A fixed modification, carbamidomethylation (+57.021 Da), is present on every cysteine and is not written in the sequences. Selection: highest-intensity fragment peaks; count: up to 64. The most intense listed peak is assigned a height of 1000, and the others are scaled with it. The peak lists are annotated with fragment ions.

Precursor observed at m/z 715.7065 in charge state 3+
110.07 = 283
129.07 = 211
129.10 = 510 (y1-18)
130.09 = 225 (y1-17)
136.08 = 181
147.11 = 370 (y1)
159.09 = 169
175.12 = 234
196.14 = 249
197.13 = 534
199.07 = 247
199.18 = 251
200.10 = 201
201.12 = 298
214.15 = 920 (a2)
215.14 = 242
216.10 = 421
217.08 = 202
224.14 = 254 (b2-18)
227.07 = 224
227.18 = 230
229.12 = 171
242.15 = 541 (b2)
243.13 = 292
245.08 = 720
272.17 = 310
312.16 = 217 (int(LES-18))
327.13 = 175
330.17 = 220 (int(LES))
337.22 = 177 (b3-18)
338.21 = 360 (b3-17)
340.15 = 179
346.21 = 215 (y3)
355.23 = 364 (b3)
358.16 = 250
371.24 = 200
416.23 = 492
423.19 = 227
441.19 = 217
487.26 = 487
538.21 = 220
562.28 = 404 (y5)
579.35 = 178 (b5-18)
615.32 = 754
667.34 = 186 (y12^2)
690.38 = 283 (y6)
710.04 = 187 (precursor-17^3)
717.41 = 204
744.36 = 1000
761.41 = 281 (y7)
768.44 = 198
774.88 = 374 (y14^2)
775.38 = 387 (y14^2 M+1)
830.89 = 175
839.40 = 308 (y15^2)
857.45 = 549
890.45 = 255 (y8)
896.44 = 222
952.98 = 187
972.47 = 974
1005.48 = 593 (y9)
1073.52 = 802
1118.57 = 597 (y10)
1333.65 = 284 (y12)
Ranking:
1) QLLLESQSQLDEAKSEAQK - firm, 99%
Formula: C90H153N25O35 | Calculated monoisotopic mass: 2144.0961 Da | Mass error: +0.7 ppm | Intensity explained: 40% | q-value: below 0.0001 | Species: Mus musculus | Neutral mass: 2144.098 Da
Further peaks fit a co-eluting peptide: EDLTDLEQAGSPR (2+, m/z 715.84): 175.12: y1 | 245.08: b2 | 272.17: y2 | 358.16: b3 | 416.23: y4 | 487.26: y5 | 615.32: y6 | 744.36: y7 | 857.45: y8 | 972.47: y9 | 1073.52: y10

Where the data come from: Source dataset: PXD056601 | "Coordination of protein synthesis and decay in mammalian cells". Derived from Mus musculus. Digest: trypsin. The mass spectrometer used was Orbitrap Exploris 480, with HCD as the fragmentation method.